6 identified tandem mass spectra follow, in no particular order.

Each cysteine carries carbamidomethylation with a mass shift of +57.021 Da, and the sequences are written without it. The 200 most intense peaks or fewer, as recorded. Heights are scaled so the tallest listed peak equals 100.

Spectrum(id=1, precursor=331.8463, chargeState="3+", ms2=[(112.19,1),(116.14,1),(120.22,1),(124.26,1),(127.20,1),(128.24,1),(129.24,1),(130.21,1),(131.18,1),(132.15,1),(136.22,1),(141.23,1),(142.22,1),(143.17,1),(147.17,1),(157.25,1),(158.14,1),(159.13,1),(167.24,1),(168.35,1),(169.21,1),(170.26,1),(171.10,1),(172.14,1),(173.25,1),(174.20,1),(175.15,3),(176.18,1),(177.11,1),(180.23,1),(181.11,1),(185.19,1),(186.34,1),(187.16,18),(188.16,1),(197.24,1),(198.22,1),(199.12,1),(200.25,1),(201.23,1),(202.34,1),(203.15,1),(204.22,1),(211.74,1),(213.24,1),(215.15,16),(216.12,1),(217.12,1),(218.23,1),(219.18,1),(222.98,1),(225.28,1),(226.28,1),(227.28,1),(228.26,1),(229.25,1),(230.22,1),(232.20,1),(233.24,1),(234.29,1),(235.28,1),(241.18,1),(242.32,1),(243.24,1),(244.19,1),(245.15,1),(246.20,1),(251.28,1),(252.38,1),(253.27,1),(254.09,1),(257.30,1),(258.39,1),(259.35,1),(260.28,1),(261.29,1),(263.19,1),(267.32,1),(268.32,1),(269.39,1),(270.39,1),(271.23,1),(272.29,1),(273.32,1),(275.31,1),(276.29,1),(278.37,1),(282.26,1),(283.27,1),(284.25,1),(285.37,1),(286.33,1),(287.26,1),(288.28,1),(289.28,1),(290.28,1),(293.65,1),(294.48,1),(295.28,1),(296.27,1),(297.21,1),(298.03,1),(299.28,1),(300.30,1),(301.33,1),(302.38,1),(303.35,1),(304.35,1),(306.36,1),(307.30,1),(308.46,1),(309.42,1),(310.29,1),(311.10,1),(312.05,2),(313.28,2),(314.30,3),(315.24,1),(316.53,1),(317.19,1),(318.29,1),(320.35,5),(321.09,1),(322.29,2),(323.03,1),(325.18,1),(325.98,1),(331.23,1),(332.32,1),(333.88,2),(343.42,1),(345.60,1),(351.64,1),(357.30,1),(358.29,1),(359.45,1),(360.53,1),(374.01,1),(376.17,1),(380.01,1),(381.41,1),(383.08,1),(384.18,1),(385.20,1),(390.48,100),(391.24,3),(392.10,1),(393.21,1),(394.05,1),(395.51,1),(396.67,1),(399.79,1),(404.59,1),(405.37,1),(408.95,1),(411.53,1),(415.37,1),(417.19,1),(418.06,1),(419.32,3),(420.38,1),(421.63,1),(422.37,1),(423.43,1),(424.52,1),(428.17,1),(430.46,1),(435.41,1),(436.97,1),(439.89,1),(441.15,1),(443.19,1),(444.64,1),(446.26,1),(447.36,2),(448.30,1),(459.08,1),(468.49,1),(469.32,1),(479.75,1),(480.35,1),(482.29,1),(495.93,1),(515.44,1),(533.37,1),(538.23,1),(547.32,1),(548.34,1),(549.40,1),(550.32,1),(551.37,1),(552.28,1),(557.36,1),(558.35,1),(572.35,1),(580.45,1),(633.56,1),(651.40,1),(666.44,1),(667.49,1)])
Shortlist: {"DVIDEFKK": "very likely"}
PTMs: none | Formula: C45H72N10O15 | Mass error: -0.8 ppm | Share of listed intensity explained: 67% | Backbone bonds with an ion: 2 of 7 | Precursor neutral mass: 992.517 Da
Fragment matches: y5^2+ (333.88) | y6^2+ (390.48) | b2 (215.15) | a2 (187.16)

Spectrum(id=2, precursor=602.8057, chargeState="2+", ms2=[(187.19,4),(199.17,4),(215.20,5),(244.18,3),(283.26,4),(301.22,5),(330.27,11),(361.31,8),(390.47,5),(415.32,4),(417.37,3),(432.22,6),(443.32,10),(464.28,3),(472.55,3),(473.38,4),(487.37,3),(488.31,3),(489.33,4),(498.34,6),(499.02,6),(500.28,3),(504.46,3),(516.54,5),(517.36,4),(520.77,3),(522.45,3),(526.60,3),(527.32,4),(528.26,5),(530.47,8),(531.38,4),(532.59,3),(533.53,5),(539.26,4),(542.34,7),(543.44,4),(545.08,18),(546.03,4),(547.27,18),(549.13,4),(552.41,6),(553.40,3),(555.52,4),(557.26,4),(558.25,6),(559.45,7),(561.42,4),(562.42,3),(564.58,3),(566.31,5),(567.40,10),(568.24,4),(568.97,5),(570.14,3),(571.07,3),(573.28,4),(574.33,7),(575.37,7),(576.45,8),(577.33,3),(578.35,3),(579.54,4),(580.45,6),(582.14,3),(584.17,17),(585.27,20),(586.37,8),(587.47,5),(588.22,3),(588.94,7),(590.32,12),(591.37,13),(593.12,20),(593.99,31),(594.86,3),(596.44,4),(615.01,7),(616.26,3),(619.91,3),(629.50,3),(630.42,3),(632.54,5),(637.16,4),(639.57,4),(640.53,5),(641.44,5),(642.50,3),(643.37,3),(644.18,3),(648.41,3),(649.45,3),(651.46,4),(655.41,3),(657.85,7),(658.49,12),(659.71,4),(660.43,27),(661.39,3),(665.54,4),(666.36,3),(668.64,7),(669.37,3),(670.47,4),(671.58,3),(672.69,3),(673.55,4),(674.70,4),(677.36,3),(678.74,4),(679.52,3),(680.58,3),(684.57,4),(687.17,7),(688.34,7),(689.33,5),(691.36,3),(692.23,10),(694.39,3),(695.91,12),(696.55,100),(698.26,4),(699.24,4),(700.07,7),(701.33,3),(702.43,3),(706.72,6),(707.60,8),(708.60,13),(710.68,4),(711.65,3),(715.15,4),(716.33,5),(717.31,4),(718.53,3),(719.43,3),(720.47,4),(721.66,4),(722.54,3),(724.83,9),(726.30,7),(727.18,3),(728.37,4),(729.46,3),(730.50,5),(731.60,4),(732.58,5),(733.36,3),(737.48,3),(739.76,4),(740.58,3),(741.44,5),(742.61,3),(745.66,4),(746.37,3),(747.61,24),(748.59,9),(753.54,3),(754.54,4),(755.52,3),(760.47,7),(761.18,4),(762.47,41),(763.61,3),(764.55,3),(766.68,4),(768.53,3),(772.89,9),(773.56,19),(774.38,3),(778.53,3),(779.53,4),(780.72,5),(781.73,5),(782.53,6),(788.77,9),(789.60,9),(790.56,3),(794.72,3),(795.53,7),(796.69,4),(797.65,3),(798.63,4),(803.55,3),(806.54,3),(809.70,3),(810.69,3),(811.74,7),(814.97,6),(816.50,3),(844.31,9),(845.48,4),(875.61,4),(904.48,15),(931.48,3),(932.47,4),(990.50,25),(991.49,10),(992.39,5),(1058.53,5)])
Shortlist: {"DGQMIIWDVK": "near certain"}
PTMs: none | Formula: C54H85N13O16S | Mass error: +0.9 ppm | Share of listed intensity explained: 13% | Backbone bonds with an ion: 6 of 9 | Precursor neutral mass: 1203.597 Da
Fragment matches: y3 (361.31) | y4 (547.27) | y5 (660.43) | y6 (773.56) | y7 (904.48) | b3 (301.22) | b4 (432.22) | b6 (658.49) | b7 (844.31) | b9 (1058.53) | precursor-H2O^2+ (593.99) | y5 isotope (661.39) | y6 isotope (774.38) | b7 isotope (845.48)

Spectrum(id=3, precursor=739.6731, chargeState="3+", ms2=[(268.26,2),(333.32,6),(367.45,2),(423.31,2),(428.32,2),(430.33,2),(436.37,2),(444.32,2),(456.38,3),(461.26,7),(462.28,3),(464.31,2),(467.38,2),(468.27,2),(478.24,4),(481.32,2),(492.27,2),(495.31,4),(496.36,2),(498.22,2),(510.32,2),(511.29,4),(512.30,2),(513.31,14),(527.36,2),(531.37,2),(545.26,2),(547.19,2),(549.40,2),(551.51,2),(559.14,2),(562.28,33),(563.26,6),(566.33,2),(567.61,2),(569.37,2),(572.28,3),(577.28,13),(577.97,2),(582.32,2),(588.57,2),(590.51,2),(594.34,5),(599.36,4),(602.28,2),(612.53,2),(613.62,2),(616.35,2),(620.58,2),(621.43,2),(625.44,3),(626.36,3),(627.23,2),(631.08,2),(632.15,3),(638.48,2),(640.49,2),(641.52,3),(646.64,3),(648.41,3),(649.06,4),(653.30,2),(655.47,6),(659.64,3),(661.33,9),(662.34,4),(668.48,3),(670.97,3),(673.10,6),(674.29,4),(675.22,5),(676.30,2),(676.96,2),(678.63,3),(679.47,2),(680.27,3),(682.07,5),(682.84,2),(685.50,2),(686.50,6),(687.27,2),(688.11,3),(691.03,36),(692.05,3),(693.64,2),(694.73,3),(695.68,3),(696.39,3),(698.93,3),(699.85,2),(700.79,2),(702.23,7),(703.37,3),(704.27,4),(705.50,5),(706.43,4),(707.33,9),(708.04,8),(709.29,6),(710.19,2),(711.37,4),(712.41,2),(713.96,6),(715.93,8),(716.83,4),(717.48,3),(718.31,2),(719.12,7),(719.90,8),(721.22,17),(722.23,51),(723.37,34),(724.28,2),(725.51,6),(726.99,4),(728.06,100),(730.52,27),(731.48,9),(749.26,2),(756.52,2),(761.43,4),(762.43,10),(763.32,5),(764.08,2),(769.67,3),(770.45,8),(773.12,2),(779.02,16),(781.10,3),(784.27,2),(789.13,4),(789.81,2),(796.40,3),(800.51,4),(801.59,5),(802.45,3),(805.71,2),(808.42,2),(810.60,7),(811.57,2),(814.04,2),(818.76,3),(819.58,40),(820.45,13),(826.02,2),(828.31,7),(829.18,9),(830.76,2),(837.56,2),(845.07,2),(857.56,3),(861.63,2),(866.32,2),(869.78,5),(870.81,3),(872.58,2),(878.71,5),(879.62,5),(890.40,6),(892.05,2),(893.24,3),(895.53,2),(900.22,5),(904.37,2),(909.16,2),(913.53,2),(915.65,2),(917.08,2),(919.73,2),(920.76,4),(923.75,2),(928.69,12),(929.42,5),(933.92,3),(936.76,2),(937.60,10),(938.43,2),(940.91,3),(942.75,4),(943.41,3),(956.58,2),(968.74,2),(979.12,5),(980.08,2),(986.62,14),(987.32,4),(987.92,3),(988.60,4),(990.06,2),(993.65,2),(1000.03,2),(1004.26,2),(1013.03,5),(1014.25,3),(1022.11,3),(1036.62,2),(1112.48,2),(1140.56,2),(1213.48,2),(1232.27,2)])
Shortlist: {"GNATGGSQYTSDSTQTVTQSAR": "very likely"}
PTMs: none | Formula: C87H141N29O39 | Mass error: +1.5 ppm | Share of listed intensity explained: 30% | Backbone bonds with an ion: 7 of 21 | Precursor neutral mass: 2215.997 Da
Fragment matches: y4 (461.26) | y5 (562.28) | y6 (661.33) | y7 (762.43) | y8 (890.40) | y13^2+ (691.03) | b15^2+ (728.06) | b16^2+ (779.02) | b20^2+ (986.62) | y18-H2O^2+ (928.69) | b17-H2O^2+ (819.58) | y18^2+ or b10 (937.60) | y5 isotope (563.26) | y6 isotope (662.34) | y7 isotope (763.32)

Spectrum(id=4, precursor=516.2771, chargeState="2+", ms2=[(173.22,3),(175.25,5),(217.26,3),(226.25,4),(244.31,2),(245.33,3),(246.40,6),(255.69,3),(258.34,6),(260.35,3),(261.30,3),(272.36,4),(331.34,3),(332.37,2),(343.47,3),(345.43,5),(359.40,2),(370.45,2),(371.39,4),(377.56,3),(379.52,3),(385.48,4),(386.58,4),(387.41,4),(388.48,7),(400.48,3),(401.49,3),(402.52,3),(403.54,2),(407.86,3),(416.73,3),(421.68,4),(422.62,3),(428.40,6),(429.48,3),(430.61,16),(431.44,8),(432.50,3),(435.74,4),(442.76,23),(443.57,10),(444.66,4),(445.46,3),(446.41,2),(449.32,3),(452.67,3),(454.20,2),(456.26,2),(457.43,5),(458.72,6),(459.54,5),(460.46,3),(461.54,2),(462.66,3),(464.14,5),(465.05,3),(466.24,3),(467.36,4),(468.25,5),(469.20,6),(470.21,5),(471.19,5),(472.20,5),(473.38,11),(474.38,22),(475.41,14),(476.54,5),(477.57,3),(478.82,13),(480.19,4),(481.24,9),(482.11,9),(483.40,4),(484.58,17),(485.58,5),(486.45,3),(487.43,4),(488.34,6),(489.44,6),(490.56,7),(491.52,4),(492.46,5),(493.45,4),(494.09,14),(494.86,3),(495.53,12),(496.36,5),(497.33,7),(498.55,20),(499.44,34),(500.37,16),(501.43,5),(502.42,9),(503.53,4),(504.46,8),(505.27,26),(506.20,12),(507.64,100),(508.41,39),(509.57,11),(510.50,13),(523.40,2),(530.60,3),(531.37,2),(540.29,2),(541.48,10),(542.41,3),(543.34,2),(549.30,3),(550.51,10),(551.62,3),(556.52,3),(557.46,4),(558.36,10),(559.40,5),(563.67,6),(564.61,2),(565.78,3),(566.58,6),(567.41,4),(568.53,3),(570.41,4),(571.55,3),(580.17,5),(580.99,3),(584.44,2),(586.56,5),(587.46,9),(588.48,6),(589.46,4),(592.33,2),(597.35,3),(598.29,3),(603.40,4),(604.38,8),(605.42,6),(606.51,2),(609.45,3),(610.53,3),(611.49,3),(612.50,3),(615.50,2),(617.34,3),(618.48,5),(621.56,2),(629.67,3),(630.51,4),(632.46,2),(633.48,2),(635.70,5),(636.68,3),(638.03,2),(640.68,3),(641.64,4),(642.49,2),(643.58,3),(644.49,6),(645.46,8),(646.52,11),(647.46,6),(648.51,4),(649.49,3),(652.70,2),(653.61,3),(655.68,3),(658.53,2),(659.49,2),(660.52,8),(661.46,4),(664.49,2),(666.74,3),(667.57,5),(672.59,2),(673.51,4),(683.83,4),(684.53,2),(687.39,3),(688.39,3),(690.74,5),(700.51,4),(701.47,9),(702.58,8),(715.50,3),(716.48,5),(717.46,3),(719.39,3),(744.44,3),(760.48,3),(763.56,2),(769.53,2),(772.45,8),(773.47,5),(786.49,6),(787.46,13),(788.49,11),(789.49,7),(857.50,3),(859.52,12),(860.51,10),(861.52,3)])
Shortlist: {"ATASNIEVAR": "near certain"}
PTMs: none | Formula: C42H74N14O16 | Mass error: -1.0 ppm | Share of listed intensity explained: 16% | Backbone bonds with an ion: 7 of 9 | Precursor neutral mass: 1030.540 Da
Fragment matches: y4 (474.38) | y5 (587.46) | y6 (701.47) | y8 (859.52) | y8^2+ (430.61) | b6 (558.36) | b7 (687.39) | b8 (786.49) | b9 (857.50) | precursor-H2O^2+ (507.64)

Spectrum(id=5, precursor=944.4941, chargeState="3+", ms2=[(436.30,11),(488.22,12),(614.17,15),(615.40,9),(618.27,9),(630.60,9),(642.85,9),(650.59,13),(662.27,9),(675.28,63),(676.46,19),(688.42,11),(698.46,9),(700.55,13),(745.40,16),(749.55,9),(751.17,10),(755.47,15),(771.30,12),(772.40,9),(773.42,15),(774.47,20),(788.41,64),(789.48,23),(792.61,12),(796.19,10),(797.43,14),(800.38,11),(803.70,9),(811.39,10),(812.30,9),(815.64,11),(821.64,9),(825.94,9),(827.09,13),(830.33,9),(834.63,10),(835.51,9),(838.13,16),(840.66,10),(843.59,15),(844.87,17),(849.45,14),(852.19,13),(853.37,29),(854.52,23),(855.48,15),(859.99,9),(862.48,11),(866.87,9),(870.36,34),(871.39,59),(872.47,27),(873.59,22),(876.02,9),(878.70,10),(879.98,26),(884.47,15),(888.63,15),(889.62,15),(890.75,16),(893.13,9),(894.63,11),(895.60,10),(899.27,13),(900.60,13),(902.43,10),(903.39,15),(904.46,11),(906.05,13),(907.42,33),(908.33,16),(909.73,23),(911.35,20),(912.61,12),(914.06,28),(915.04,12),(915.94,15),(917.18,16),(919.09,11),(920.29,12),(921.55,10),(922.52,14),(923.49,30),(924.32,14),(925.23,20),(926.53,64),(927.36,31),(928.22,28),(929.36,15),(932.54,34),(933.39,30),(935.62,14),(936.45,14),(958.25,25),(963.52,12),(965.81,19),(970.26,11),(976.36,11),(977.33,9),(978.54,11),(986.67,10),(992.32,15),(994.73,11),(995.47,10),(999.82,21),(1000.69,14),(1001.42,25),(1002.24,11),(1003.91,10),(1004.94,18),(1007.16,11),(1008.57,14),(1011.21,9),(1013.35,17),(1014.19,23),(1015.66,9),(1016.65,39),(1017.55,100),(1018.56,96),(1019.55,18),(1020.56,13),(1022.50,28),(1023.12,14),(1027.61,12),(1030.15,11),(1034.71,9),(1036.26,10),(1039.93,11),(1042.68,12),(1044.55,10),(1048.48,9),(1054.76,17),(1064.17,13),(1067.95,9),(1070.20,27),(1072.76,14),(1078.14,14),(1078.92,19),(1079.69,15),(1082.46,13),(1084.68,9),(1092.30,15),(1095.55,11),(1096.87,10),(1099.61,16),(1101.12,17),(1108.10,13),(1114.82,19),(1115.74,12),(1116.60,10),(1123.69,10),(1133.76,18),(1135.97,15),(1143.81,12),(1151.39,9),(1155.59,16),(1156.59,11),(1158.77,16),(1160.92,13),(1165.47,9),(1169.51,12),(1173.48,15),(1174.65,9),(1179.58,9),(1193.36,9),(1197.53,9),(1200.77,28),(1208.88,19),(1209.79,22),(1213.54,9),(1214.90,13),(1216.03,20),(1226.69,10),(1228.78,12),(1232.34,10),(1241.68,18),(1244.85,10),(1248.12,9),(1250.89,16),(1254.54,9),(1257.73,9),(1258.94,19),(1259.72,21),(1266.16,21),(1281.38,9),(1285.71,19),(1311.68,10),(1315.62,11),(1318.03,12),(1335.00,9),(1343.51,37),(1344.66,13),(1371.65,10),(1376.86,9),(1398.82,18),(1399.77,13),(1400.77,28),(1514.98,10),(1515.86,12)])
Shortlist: {"STLITDGNSPINLFNTANGIIGGM[Oxidation]VPAK": "very likely"}
PTMs: oxidation on M24 | Formula: C123H203N33O41S | Mass error: +2.5 ppm | Share of listed intensity explained: 10% | Backbone bonds with an ion: 8 of 27 | Precursor neutral mass: 2830.460 Da
Fragment matches: y6 (618.27) | y7 (675.28) | y8 (788.41) | y20^2+ (1015.66) | y23^2+ (1158.77) | b11 (1099.61) | b12 (1213.54) | b27^2+ (1343.51) | b9-H2O or b17-H2O^2+ (871.39) | y7 isotope (676.46) | y8 isotope (789.48)

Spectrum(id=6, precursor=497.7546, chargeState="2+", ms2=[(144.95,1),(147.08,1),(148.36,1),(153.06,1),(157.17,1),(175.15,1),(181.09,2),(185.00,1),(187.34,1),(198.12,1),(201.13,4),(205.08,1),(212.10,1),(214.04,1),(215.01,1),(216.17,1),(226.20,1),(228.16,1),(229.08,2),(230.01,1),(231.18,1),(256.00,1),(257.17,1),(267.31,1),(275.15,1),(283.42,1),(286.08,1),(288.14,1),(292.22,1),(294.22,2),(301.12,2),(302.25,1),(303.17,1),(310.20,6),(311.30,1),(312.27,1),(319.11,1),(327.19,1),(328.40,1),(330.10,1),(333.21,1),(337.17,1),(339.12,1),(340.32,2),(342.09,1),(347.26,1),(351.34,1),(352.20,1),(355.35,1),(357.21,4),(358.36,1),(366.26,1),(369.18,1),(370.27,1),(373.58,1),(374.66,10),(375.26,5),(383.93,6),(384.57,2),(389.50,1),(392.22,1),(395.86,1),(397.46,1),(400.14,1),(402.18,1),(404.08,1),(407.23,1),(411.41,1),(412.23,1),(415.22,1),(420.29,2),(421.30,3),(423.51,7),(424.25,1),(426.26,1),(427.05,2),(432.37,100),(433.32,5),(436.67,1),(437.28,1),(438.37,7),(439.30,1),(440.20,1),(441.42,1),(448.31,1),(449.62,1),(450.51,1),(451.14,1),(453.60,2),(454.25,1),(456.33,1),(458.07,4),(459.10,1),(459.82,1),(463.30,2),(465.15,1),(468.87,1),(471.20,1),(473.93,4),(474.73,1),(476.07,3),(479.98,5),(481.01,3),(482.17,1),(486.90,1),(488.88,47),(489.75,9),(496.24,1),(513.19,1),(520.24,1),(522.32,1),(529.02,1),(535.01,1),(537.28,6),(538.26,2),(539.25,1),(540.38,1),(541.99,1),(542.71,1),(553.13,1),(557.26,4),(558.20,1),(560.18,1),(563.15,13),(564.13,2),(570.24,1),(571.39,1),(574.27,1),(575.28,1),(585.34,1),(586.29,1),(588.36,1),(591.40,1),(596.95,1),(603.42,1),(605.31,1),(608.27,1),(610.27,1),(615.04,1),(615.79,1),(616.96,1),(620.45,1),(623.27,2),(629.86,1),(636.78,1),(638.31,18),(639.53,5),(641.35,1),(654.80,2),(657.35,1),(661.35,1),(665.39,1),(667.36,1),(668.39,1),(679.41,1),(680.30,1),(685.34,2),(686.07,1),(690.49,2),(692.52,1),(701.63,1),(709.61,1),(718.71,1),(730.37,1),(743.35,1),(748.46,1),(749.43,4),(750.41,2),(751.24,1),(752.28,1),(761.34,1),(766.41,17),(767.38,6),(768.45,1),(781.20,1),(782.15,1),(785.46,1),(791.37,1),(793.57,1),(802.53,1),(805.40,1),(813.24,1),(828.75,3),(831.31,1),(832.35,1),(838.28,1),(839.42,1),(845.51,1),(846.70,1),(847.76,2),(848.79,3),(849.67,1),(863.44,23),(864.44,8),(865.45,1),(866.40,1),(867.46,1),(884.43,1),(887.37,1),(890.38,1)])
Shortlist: {"MPQTVQYK": "near certain"}
PTMs: none | Formula: C44H71N11O13S | Mass error: -0.7 ppm | Share of listed intensity explained: 61% | Backbone bonds with an ion: 6 of 7 | Precursor neutral mass: 993.495 Da
Fragment matches: y2 (310.20) | y3 (438.37) | y4 (537.28) | y5 (638.31) | y6 (766.41) | y7 (863.44) | y7^2+ (432.37) | b2 (229.08) | b3 (357.21) | b4 (458.07) | b5 (557.26) | b6 (685.34) | y6-NH3 (749.43) | y6-H2O^2+ (374.66) | a2 (201.13) | precursor-H2O^2+ (488.88) | b3 isotope (358.36) | y3 isotope (439.30) | b4 isotope (459.10) | y4 isotope (538.26) | b5 isotope (558.20) | y6-NH3 isotope (750.41) | y6 isotope (767.38) | y7 isotope (864.44)

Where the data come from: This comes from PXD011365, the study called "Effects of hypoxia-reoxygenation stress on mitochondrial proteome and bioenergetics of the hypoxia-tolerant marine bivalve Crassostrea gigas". organism=Magallana gigas. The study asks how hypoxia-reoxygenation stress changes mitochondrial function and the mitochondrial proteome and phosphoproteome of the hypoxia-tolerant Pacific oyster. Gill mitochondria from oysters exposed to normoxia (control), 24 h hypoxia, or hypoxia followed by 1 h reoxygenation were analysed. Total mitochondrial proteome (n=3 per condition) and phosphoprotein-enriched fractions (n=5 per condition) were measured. Proteins were digested with trypsin. Fragment m/z values are accurate only to about 0.5.